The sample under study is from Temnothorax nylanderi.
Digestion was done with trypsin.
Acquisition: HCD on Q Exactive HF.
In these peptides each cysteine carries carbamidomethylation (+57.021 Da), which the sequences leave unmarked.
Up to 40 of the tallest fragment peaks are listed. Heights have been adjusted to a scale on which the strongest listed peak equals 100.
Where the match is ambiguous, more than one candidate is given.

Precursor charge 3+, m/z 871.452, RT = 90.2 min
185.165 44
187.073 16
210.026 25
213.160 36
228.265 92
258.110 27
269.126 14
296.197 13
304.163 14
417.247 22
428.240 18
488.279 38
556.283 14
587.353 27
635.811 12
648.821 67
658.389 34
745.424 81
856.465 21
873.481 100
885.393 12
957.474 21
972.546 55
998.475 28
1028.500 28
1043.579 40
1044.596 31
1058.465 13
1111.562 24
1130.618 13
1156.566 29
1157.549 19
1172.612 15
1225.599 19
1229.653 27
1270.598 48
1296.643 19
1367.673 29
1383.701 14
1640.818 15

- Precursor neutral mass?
  Subtract 1.00728 from the m/z and multiply the result by 3: 2611.334 Da.

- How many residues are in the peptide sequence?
  The peptide has 25 residues.

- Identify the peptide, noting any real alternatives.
  IVTVEDHYAQGGLGEAVQSAVALER (99%)

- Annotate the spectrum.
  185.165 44 a2
187.073 16 GE internal
210.026 25 unknown
213.160 36 b2
228.265 92 unknown
258.110 27 GEA internal
269.126 14 unknown
296.197 13 b3-H2O
304.163 14 y2
417.247 22 y3
428.240 18 y8-H2O++
488.279 38 y4
556.283 14 unknown
587.353 27 y5
635.811 12 b12++
648.821 67 unknown
658.389 34 y6
745.424 81 y7
856.465 21 y8-NH3
873.481 100 y8
885.393 12 unknown
957.474 21 b8
972.546 55 y9
998.475 28 unknown
1028.500 28 b9
1043.579 40 y10
1044.596 31 unknown
1058.465 13 unknown
1111.562 24 unknown
1130.618 13 unknown
1156.566 29 b10
1157.549 19 unknown
1172.612 15 y11
1225.599 19 unknown
1229.653 27 y12
1270.598 48 b12
1296.643 19 unknown
1367.673 29 unknown
1383.701 14 b13
1640.818 15 b16